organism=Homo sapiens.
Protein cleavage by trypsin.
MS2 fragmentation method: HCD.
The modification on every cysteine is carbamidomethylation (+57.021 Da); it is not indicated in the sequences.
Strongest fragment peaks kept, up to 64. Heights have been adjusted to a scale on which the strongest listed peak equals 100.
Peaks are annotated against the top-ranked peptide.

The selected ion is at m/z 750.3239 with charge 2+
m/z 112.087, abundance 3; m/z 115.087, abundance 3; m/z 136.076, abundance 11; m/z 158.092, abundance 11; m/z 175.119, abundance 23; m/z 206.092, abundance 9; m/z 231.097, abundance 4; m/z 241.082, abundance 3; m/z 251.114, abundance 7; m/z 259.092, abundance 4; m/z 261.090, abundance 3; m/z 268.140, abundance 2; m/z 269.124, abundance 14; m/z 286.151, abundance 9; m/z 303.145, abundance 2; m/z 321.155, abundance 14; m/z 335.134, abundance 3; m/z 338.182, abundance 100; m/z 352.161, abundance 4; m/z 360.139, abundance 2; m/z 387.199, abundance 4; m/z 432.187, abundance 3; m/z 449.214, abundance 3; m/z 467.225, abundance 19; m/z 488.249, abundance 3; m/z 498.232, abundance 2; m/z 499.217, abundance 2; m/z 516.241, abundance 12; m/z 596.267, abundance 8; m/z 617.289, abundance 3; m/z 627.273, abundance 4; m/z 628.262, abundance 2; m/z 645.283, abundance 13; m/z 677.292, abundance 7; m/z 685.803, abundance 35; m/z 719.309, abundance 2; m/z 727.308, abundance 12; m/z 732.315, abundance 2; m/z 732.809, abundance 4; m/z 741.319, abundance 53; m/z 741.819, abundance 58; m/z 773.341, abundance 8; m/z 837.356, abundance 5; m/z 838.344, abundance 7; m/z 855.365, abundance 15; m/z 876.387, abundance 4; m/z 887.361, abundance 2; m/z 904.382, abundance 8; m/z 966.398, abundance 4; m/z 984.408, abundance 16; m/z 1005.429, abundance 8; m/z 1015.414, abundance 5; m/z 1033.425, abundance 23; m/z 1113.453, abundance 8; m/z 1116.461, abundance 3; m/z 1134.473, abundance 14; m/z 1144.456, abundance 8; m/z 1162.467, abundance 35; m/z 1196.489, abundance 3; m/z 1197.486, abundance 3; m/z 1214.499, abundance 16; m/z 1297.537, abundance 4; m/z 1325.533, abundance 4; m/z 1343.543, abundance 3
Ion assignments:
  175.119 y1+ +R
  338.182 y2+ +Y
  467.225 y3+ +E
  596.267 y4+ +E
  727.308 y5+ +M
  855.365 y6+ +Q
  984.408 y7+ +E
  1113.453 y8+ +E
  1214.499 y9+ +T
  685.803 y10++ +R
  286.151 b2+ +ER
  387.199 b3+ +T
  516.241 b4+ +E
  645.283 b5+ +E
  773.341 b6+ +Q
  904.382 b7+ +M
  1033.425 b8+ +E
  1162.467 b9+ +E
  1325.533 b10+ +Y
  158.092 y1-NH3+
  321.155 y2-NH3+
  449.214 y3-H2O+
  837.356 y6-H2O+
  838.344 y6-NH3+
  966.398 y7-H2O+
  1196.489 y9-H2O+
  677.292 y10-NH3++
  268.140 b2-H2O+
  269.124 b2-NH3+
  498.232 b4-H2O+
  499.217 b4-NH3+
  627.273 b5-H2O+
  628.262 b5-NH3+
  887.361 b7-NH3+
  1015.414 b8-H2O+
  1144.456 b9-H2O+
  488.249 a4+
  617.289 a5+
  876.387 a7+
  1005.429 a8+
  1134.473 a9+
  1297.537 a10+
  741.319 parent-H2O++
  231.097 internal-TE
  241.082 internal-EE-H2O
  259.092 internal-EE
  261.090 internal-ME
  360.139 internal-TEE
  112.087 Imm-R-NH3
  136.076 Imm-Y
  741.819 parent-H2O++ M+1
  1197.486 y9-H2O+ M+1
Best match: ERTEEQMEEYR
Estimated confidence: 99%
PTMs: none; Molecular formula: C60H94N18O25S; Precursor mass error: -1.7 ppm; Matched intensity: 93%; Bond coverage: 10 of 10